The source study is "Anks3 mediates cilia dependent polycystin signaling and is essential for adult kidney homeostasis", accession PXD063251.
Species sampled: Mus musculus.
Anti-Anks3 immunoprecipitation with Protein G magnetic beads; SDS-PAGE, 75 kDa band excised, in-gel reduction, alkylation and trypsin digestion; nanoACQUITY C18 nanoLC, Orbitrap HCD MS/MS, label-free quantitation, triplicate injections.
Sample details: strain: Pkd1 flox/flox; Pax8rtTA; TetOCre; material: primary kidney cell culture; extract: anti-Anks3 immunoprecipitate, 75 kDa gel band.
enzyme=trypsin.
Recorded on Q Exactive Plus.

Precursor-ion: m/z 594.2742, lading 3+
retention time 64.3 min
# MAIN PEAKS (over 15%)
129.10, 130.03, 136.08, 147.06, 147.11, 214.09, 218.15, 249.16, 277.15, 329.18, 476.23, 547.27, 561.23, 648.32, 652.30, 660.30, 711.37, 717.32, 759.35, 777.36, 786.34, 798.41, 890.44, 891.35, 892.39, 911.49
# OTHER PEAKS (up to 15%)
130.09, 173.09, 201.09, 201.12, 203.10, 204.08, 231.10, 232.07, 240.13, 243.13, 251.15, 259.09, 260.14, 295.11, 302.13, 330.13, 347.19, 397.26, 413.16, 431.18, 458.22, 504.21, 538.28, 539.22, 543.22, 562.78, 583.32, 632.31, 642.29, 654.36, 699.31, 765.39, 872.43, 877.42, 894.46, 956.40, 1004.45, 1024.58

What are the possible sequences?
#1 KMEDGVGC[+71.0371]LETAEEAK (prob. 0.90)

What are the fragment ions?
y1: 147.11
y2: 218.15
y3: 347.19
y4: 476.23
y5: 547.27
y6: 648.32
y7: 777.36
y8: 890.44
b2: 260.14
b4: 504.21
b5: 561.23
b6: 660.30
b7: 717.32
b9: 1004.45
y1-H2O: 129.10
y1-NH3: 130.09
y2-NH3: 201.12
y3-H2O: 329.18
y7-H2O: 759.35
y8-H2O: 872.43
b5-H2O: 543.22
b6-H2O: 642.29
b7-H2O: 699.31
a6: 632.31
int ETA: 302.13
int AEE: 330.13
int ETAE: 431.18

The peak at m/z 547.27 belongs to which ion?
Identity of m/z 547.27: y5 - the last 5 residues (AEEAK), charge 1+.